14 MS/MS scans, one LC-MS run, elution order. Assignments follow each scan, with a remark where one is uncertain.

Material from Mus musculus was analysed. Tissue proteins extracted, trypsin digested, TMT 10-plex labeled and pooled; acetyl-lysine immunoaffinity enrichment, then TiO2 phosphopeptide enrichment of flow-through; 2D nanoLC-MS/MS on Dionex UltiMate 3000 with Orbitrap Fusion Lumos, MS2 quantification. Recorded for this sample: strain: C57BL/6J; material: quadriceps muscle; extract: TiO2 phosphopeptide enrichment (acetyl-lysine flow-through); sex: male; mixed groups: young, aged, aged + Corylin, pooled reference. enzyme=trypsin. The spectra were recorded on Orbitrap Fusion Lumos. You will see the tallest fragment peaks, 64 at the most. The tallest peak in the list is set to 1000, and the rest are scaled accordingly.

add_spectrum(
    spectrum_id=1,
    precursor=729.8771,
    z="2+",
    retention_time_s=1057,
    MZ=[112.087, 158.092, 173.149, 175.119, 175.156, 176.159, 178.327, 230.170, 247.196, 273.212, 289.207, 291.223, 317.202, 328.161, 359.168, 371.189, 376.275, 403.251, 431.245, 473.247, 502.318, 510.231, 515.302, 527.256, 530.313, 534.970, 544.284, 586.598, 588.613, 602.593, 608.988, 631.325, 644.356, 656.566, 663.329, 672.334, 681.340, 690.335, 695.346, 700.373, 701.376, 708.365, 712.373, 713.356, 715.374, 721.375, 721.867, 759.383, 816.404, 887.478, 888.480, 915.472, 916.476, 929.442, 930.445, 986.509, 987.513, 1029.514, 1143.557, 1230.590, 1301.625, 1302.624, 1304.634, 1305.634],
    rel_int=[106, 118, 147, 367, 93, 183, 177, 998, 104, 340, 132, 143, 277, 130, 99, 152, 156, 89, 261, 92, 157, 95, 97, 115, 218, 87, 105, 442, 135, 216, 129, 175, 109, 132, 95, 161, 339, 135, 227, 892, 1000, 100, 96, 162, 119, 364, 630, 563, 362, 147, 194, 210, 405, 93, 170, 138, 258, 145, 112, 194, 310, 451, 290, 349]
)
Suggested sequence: [TMT6plex]-SNVNDGVAQS[Dehydrated]TR
ID confidence: 0.60
Runners-up: [TMT6plex]-SNVNDGVAQST[Dehydrated]R (prob. 0.30)
Ions assigned (first sequence):
112.09,imm R-NH3
158.09,y1-NH3
175.12,y1
230.17,tag ion
289.21,a1
317.20,b1
328.16,y3-NH3
403.25,a2
431.25,b2
473.25,y4
502.32,a3
527.26,y5-NH3
530.31,b3
544.28,y5
644.36,b4
700.37,y7
759.38,b5
816.40,b6
887.48,a7
915.47,b7
929.44,y9
986.51,b8

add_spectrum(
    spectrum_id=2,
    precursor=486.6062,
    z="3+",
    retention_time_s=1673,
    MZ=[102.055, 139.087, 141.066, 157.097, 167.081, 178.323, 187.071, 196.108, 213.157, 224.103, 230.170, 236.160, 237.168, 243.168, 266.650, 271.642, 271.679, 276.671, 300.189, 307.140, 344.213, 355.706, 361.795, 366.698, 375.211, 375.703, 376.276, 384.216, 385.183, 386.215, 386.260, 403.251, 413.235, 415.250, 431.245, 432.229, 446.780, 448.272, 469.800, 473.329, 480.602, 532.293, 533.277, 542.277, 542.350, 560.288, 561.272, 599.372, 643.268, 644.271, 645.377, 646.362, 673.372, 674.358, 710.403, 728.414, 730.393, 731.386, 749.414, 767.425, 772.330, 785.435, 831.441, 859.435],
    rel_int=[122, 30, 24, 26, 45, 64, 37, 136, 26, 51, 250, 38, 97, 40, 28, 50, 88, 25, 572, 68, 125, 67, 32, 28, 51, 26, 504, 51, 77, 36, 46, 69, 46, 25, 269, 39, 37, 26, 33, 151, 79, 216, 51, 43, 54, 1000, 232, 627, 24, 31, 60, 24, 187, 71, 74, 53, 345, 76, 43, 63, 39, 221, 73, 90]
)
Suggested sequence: [TMT6plex]-NSELGQ[Ammonia-loss]GSPK[TMT6plex]
ID confidence: 0.75
Ions assigned:
102.06,imm E
230.17,tag ion
237.17,y2 2+
271.68,y3-H2O 2+
300.19,y4-H2O 2+
344.21,b1
355.71,y5-H2O 2+
376.28,y1
384.22,y6-H2O 2+
403.25,a2
413.24,b2-H2O
431.25,b2
473.33,y2
480.60,parent-H2O 3+
532.29,a3
542.28,b3-H2O
542.35,y3-H2O
560.29,b3
599.37,y4-H2O
645.38,a4
673.37,b4
710.40,y5-H2O
728.41,y5
730.39,b5
767.43,y6-H2O
785.44,y6

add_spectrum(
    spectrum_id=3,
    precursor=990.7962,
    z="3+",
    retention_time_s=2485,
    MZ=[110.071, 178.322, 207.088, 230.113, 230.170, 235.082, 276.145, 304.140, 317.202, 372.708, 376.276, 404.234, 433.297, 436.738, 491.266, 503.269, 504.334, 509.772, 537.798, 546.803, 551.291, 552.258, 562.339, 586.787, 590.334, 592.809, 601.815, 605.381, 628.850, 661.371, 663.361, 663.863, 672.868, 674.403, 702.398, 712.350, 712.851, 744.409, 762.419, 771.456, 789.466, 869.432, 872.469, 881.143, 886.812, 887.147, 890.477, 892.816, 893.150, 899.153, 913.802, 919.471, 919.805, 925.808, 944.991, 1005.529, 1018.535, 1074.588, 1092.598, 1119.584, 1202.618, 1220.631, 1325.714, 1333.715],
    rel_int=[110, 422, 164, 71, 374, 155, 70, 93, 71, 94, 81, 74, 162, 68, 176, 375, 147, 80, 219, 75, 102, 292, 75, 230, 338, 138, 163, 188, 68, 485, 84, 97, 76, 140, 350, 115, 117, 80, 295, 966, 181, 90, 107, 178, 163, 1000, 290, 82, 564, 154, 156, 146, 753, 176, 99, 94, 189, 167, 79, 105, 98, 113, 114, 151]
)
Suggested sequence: [TMT6plex]-SSSVATQQTTLS[Phospho]S[Phospho]IPSHPS[Phospho]TAGK[TMT6plex]
ID confidence: 0.55
Runners-up: [TMT6plex]-SSSVATQQTTLSS[Phospho]IPS[Phospho]HPS[Phospho]TAGK[TMT6plex] (prob. 0.20); [TMT6plex]-SSSVATQQTTLS[Phospho]SIPS[Phospho]HPS[Phospho]TAGK[TMT6plex] (prob. 0.15); [TMT6plex]-SSSVATQQTT[Phospho]LSS[Phospho]IPSHPS[Phospho]TAGK[TMT6plex] (prob. 0.05)
Ions assigned (first sequence):
110.07,imm H
230.11,int TAG
230.17,tag ion
317.20,b1
376.28,y1
404.23,b2
433.30,y2
491.27,b3
504.33,y3
546.80,y9-H3PO4 2+
562.34,a4
586.79,y9-H2O 2+
590.33,b4
605.38,y4
661.37,b5
674.40,y5-H3PO4
744.41,b6-H2O
762.42,b6
771.46,y6-H3PO4
869.43,y6
872.47,b7-H2O
890.48,b7
1018.54,b8
1092.60,y9-H3PO4
1119.58,b9
1202.62,b10-H2O
1220.63,b10
1333.72,b11

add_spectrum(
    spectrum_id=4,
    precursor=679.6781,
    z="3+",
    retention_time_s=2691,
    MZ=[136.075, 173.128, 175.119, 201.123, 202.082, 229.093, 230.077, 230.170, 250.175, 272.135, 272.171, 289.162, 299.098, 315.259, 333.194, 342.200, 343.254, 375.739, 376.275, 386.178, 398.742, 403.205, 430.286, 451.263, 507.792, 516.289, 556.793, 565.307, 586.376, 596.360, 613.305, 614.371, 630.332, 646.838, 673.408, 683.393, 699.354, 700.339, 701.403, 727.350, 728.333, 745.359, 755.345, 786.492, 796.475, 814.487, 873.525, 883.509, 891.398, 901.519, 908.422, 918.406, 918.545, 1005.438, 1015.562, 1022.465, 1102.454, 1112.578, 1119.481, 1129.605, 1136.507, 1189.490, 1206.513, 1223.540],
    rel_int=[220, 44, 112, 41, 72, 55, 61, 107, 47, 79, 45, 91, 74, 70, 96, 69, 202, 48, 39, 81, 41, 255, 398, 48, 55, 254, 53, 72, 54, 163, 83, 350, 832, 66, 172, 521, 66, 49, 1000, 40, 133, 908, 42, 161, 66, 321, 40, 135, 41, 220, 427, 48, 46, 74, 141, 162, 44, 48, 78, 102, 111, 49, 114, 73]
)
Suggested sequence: [TMT6plex]-ISPSSLSNNYN[Deamidated]NINNR
ID confidence: 0.98
Precursor mass error: -0.1 ppm
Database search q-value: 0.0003
Ions assigned:
136.08,imm Y
173.13,int SL-CO
175.12,y1
201.12,int SL
202.08,int SN
229.09,int NN
230.08,int N[Deamidated]N
230.17,tag ion
272.14,y2-NH3
289.16,y2
315.26,a1
343.25,b1
386.18,y3-NH3
403.21,y3
430.29,b2
516.29,y4
586.38,a4
596.36,b4-H2O
613.31,y5-NH3
614.37,b4
630.33,y5
673.41,a5
683.39,b5-H2O
701.40,b5
728.33,y6-NH3
745.36,y6
786.49,a6
796.48,b6-H2O
814.49,b6
873.53,a7
883.51,b7-H2O
891.40,y7-NH3
901.52,b7
908.42,y7
1005.44,y8-NH3
1015.56,b8
1022.47,y8
1112.58,b9-NH3
1119.48,y9-NH3
1129.61,b9
1136.51,y9
1206.51,y10-NH3
1223.54,y10

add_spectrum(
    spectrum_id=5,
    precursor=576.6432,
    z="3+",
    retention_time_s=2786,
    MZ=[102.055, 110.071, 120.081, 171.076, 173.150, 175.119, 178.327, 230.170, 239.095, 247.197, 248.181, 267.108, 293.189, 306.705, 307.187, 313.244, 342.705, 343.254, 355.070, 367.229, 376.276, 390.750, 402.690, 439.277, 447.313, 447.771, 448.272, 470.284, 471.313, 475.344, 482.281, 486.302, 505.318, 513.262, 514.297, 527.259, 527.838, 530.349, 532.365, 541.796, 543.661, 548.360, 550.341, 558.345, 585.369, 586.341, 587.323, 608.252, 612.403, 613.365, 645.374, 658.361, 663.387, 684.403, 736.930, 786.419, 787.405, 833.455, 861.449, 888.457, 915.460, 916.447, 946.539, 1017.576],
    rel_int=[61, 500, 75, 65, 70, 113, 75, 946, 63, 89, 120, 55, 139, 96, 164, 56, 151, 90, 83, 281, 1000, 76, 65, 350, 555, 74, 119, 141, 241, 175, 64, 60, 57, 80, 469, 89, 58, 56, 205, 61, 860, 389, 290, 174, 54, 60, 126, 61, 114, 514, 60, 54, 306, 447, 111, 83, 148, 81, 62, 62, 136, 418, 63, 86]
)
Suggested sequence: [TMT6plex]-HFVALS[Phospho]TN[Deamidated]TAK[TMT6plex]
ID confidence: 0.70
Ions assigned:
110.07,imm H
120.08,imm F
230.17,tag ion
307.19,b3 2+
342.71,b4 2+
367.23,b1
376.28,y1
447.31,y2
486.30,a2
514.30,b2
530.35,y3-H2O
541.80,b8-H3PO4 2+
548.36,y3
585.37,a3
613.37,b3
645.37,y4-H2O
663.39,y4
684.40,b4
833.46,y6-H3PO4
946.54,y7-H3PO4
1017.58,y8-H3PO4

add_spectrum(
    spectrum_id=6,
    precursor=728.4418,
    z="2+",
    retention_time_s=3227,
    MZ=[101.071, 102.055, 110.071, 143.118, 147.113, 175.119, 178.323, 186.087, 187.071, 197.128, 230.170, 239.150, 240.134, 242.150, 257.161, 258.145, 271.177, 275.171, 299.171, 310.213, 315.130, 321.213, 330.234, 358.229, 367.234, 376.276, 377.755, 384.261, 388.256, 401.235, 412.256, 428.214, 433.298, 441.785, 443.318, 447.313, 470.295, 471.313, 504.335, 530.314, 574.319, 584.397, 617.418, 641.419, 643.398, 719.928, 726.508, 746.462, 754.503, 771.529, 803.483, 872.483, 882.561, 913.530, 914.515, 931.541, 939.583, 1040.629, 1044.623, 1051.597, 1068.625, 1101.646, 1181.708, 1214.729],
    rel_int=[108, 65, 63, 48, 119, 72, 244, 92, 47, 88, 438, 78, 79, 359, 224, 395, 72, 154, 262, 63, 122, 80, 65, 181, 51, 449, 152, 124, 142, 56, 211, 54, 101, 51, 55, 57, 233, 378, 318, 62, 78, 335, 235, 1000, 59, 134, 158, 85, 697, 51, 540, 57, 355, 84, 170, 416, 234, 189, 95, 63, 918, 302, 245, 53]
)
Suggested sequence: GAILGIQGEIQK[TMT6plex]
ID confidence: 0.99
Precursor mass error: +2.1 ppm
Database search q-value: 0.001
Ions assigned:
101.07,a2
102.06,imm E
230.17,tag ion
242.15,b3
299.17,int GIQ
315.13,int QGE
376.28,y1
384.26,a5
412.26,b5
428.21,int IQGE
504.34,y2
617.42,y3
719.93,parent-NH3 2+
746.46,y4
803.48,y5
913.53,y6-H2O
914.52,y6-NH3
931.54,y6
1044.62,y7
1101.65,y8
1214.73,y9

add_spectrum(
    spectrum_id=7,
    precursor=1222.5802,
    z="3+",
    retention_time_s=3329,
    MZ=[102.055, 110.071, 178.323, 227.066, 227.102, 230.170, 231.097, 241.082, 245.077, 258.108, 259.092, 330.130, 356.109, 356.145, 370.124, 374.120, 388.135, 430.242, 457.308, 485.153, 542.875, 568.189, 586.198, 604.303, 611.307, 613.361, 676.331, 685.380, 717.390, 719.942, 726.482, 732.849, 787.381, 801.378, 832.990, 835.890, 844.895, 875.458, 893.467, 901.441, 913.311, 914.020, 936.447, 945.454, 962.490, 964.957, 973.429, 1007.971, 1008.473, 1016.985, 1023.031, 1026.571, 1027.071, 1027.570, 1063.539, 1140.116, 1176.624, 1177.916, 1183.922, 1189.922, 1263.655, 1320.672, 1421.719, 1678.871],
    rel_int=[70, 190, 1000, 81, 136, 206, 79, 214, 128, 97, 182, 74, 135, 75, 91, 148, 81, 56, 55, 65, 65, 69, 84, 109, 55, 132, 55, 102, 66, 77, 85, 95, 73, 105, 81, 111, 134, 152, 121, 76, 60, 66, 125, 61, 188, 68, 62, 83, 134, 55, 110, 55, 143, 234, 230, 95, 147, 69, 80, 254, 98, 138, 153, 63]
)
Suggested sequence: [TMT6plex]-ARSS[Phospho]FDSSTAENHSLSGSLTGSLTGSTLSSASPR selected as M+1
ID confidence: 0.35
Runners-up: [TMT6plex]-ARSSFDS[Phospho]STAENHSLSGSLTGSLTGSTLSSASPR selected as M+1 (prob. 0.20); [TMT6plex]-ARS[Phospho]SFDSSTAENHSLSGSLTGSLTGSTLSSASPR selected as M+1 (prob. 0.15); [TMT6plex]-ARSSFDSS[Phospho]TAENHSLSGSLTGSLTGSTLSSASPR selected as M+1 (prob. 0.15)
Ions assigned (first sequence):
102.06,imm E
110.07,imm H
230.17,tag ion
430.24,y4
457.31,b2
604.30,y6
611.31,b10-H3PO4 2+
613.36,b4-H3PO4
717.39,y7
732.85,b12-H3PO4 2+
801.38,b13-H3PO4 2+
844.90,b14-H3PO4 2+
875.46,b6-H3PO4
901.44,b15-H3PO4 2+
945.45,y10-NH3
962.49,y10
973.43,b6
1016.99,b18-H3PO4 2+
1063.54,y11
1176.62,y12
1263.66,y13
1320.67,y14
1421.72,y15
1678.87,y18

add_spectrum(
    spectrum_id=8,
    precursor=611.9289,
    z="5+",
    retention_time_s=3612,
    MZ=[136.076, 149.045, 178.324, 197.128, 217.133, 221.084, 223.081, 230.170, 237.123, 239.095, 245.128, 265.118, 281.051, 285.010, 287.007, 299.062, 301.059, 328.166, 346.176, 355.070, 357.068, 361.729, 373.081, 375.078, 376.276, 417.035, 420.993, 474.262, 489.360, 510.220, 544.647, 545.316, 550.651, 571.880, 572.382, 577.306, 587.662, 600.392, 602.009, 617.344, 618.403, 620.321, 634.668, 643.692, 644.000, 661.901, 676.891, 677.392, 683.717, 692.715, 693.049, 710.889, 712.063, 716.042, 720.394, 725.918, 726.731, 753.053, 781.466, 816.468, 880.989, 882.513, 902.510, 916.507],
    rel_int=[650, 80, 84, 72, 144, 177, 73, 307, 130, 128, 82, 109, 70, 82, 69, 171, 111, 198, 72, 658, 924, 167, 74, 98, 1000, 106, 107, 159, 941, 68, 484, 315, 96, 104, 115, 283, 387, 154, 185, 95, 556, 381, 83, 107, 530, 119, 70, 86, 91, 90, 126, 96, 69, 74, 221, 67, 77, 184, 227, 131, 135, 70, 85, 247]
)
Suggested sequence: [TMT6plex]-LRPGS[Phospho]GGEK[TMT6plex]PPDEAPFTYQ[Deamidated]LK[TMT6plex]
ID confidence: 0.90
Precursor mass error: +1.5 ppm
Ions assigned:
136.08,imm Y
217.13,int PF-CO
230.17,tag ion
237.12,int TY-CO
245.13,int PF
265.12,int TY
328.17,int PFT-H2O
346.18,int PFT
361.73,b5-H3PO4 2+
376.28,y1
474.26,b9 3+
489.36,y2
510.22,int PPDEA
577.31,b12 3+
600.39,y3-H2O
618.40,y3
620.32,b13 3+
644.00,b14 3+
661.90,b9-H3PO4 2+
710.89,b9 2+
781.47,y4
816.47,b12-H3PO4 2+
880.99,b13-H3PO4 2+
882.51,y5
916.51,b14-H3PO4 2+

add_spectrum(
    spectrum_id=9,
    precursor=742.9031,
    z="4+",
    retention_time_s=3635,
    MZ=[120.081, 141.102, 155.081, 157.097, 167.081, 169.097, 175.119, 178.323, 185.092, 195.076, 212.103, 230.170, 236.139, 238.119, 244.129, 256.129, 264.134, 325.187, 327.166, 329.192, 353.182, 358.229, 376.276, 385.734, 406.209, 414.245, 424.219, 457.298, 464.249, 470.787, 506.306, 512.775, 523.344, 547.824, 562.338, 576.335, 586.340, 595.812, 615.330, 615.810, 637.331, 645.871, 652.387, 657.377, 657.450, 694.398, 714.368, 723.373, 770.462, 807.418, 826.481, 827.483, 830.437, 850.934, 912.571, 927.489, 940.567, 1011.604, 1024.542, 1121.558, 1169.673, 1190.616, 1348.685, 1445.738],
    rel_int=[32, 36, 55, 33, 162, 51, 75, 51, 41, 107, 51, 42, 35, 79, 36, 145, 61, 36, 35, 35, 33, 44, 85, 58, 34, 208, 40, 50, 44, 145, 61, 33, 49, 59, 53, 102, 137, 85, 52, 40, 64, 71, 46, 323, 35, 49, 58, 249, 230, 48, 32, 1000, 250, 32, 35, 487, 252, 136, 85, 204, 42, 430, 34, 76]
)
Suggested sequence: [TMT6plex]-QVEALGLATGVSPAPGTPS[Dehydrated]PPPAATVTDR
ID confidence: 0.90
Precursor mass error: -1.2 ppm
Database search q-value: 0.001
Ions assigned:
141.10,int PA-CO
155.08,int PG
157.10,int GV
167.08,int PS[Dehydrated]
169.10,int PA
175.12,y1
185.09,int SP
230.17,tag ion
238.12,int SPA-H2O
244.13,int GVS
256.13,int SPA
264.13,int PS[Dehydrated]P
327.17,int APGT
353.18,int SPAP
358.23,b1
424.22,int PAPGT
457.30,b2
464.25,y9 2+
512.78,y10 2+
586.34,b3
595.81,y12 2+
637.33,y13-H2O 2+
657.38,b4
714.37,y15-H2O 2+
723.37,y15 2+
770.46,b5
807.42,y17 2+
827.48,b6
830.44,y8
850.93,y18 2+
912.57,a7
927.49,y9
940.57,b7
1011.60,b8
1024.54,y10
1169.67,b10
1190.62,y12
1348.69,y14
1445.74,y15

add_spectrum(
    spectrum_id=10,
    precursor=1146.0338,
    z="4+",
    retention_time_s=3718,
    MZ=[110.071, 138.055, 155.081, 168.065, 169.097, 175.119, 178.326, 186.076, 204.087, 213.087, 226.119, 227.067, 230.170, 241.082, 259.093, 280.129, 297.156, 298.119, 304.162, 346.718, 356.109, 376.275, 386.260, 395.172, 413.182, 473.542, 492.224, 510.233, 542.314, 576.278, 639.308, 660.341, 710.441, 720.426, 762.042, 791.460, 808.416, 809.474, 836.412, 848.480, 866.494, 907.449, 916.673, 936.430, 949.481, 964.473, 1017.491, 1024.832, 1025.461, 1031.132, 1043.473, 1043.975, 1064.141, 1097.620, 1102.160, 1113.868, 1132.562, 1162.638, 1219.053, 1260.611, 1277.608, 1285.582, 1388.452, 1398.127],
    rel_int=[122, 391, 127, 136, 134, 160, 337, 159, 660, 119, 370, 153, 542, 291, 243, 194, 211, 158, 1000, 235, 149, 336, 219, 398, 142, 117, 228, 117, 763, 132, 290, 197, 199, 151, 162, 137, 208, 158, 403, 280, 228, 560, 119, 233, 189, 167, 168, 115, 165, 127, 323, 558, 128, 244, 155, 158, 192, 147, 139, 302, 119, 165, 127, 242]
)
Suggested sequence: [TMT6plex]-GVSS[Phospho]PVAGPAQPPPWPQPAPWS[Phospho]QPAFYDSSEQIASRDER selected as M+2
ID confidence: 0.45
Runners-up: [TMT6plex]-GVSS[Phospho]PVAGPAQPPPWPQPAPWSQPAFY[Phospho]DSSEQIASRDER selected as M+2 (prob. 0.35); [TMT6plex]-GVS[Phospho]SPVAGPAQPPPWPQPAPWSQPAFY[Phospho]DSSEQIASRDER selected as M+2 (prob. 0.05)
Ions assigned (first sequence):
175.12,y1
226.12,int AGP
230.17,tag ion
297.16,int PAQ
304.16,y2
386.26,b2
542.31,b4-H3PO4
639.31,y11 2+
808.42,a6
809.47,b7-H3PO4
836.41,b6
866.49,b8-H3PO4
907.45,b7
964.47,b8
1132.56,b10
1162.64,b11-H3PO4
1260.61,b11
1277.61,y11

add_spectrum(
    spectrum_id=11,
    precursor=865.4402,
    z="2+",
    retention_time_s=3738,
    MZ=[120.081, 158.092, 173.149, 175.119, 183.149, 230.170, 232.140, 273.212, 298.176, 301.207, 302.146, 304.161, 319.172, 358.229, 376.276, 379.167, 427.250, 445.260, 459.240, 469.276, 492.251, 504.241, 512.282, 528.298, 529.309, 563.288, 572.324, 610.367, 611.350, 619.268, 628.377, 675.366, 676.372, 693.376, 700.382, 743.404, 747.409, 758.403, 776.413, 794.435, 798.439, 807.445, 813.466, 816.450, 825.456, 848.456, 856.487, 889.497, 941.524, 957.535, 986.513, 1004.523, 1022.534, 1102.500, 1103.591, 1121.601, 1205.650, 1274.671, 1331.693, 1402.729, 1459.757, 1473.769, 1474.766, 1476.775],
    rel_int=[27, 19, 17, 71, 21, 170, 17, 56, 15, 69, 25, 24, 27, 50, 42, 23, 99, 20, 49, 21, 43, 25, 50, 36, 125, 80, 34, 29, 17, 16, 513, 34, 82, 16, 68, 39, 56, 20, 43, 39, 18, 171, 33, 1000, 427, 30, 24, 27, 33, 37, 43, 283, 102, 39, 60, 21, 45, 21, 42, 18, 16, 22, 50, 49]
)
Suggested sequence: [TMT6plex]-AGS[Phospho]TFTIDVPISGR
ID confidence: 0.85
Runners-up: [TMT6plex]-AGST[Phospho]FTIDVPISGR (prob. 0.10)
Precursor mass error: +0.5 ppm
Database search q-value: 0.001
Ions assigned (first sequence):
120.08,imm F
158.09,y1-NH3
175.12,y1
230.17,tag ion
232.14,y2
273.21,a1
298.18,int PIS
301.21,b1
302.15,y3-NH3
319.17,y3
358.23,b2
427.25,b3-H3PO4
512.28,y5-NH3
528.30,b4-H3PO4
529.31,y5
610.37,y6-H2O
611.35,y6-NH3
628.38,y6
675.37,b5-H3PO4
743.40,y7
776.41,b6-H3PO4
816.45,parent-H3PO4 2+
856.49,y8
889.50,b7-H3PO4
957.54,y9
1004.52,b8-H3PO4
1102.50,b8
1103.59,b9-H3PO4
1205.65,y11
1274.67,y12-H3PO4
1331.69,y13-H3PO4

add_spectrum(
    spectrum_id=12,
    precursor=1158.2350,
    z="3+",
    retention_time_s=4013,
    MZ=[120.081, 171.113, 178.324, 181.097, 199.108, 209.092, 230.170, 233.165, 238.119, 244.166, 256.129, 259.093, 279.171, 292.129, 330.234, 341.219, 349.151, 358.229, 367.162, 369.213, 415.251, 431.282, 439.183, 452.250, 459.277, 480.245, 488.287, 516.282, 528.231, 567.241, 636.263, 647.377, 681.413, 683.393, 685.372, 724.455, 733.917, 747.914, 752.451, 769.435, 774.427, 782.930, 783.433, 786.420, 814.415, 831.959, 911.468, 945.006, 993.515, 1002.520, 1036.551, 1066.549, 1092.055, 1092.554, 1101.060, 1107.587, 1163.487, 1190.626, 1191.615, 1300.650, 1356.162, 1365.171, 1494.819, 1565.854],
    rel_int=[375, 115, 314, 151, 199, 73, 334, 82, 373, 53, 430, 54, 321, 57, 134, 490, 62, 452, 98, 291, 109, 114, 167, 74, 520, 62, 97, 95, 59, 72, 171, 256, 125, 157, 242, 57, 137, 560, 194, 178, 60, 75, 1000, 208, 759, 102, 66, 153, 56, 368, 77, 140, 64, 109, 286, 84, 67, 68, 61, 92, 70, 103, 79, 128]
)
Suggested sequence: [TMT6plex]-QTPEEPPK[TMT6plex]EAPPEDQS[Phospho]PTAEEPTGIFL
ID confidence: 0.98
Precursor mass error: +2.6 ppm
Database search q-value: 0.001
Ions assigned:
120.08,imm F
171.11,int GI
181.10,int TP-H2O
199.11,int TP
230.17,tag ion
238.12,int PTG-H2O
256.13,int PTG
259.09,int EE
279.17,y2
330.23,a1
358.23,b1
369.21,int PTGI
431.28,a2
439.18,int PPED
459.28,b2
516.28,int PTGIF
528.23,int PTAEE
567.24,int PPEDQ
647.38,y6
681.41,int EPPK[TMT6plex]
683.39,b8 2+
685.37,b4
747.91,b9 2+
752.45,int PPK[TMT6plex]EA
774.43,b10-H2O 2+
783.43,b10 2+
786.42,a5
814.42,b5
831.96,b11 2+
911.47,b6
945.01,b13 2+
993.52,b14-H2O 2+
1002.52,b14 2+
1066.55,b15 2+
1101.06,b16-H3PO4 2+
1494.82,b9
1565.85,b10

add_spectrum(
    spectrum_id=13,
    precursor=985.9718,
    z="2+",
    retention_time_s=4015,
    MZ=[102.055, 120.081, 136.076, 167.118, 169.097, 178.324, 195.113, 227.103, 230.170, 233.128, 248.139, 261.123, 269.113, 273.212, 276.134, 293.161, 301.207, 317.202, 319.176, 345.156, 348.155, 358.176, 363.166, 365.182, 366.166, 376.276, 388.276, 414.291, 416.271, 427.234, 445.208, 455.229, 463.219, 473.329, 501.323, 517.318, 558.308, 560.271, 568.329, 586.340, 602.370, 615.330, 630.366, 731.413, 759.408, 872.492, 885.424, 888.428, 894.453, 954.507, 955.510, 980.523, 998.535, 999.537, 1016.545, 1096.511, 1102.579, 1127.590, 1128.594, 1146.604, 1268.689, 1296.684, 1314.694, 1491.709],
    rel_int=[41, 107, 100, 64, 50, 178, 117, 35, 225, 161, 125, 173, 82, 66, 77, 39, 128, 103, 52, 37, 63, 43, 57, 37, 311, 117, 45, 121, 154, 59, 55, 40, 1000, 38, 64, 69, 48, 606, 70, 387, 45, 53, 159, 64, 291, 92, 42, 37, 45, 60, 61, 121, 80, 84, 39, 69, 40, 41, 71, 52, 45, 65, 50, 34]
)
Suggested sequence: [TMT6plex]-SVTS[Phospho]PISDFPAPPPYS
ID confidence: 0.98
Precursor mass error: +0.7 ppm
Ions assigned:
120.08,imm F
136.08,imm Y
167.12,int PP-CO
169.10,int PA
195.11,int PP
230.17,tag ion
233.13,int PY-CO
261.12,int PY
269.11,y2
317.20,b1
348.16,y3-H2O
358.18,int PPY
366.17,y3
388.28,a2
416.27,b2
445.21,y4-H2O
455.23,int PPPY
463.22,y4
517.32,b3
560.27,y5
586.34,b4-H3PO4
894.45,b6
998.54,b8-H3PO4
999.54,b8-H3PO4 isotope
1096.51,b8

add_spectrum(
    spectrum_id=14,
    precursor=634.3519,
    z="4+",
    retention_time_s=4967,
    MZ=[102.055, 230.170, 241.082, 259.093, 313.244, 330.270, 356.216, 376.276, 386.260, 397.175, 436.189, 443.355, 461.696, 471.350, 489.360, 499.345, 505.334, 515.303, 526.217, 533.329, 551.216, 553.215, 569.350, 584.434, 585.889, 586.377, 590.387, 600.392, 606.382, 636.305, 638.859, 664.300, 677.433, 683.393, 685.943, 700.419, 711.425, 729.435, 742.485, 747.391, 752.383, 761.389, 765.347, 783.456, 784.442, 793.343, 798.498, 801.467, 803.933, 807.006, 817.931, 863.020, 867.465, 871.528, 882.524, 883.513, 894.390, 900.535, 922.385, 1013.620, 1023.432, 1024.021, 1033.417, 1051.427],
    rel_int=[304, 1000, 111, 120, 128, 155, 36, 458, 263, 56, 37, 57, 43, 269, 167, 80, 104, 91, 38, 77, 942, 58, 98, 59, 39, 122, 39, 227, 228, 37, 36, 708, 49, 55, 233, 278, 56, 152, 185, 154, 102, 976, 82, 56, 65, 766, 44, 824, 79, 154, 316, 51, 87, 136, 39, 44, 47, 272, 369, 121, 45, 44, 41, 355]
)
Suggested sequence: [TMT6plex]-C[Methylthio]GDLEEELK[TMT6plex]IVTNN[Ammonia-loss]LK[TMT6plex]
ID confidence: 0.75
Ions assigned:
102.06,imm E
230.17,tag ion
241.08,int EE-H2O
259.09,int EE
376.28,y1
436.19,b2
471.35,y2-H2O
489.36,y2
551.22,b3
569.35,y3-NH3
584.43,int LK[TMT6plex]I
586.38,y3
600.39,int ELK[TMT6plex]
636.31,a4
664.30,b4
677.43,y8-NH3 2+
683.39,y4-NH3
685.94,y8 2+
700.42,y4
729.44,int EELK[TMT6plex]
742.49,y9 2+
752.38,b9-H2O 2+
761.39,b9 2+
765.35,a5
783.46,y5-H2O
784.44,y5-NH3
793.34,b5
798.50,y10-NH3 2+
801.47,y5
807.01,y10 2+
817.93,b10 2+
863.02,y11-NH3 2+
867.47,b11 2+
871.53,y11 2+
882.52,y6-H2O
883.51,y6-NH3
894.39,a6
900.54,y6
922.39,b6
1013.62,y7
1023.43,a7
1033.42,b7-H2O
1051.43,b7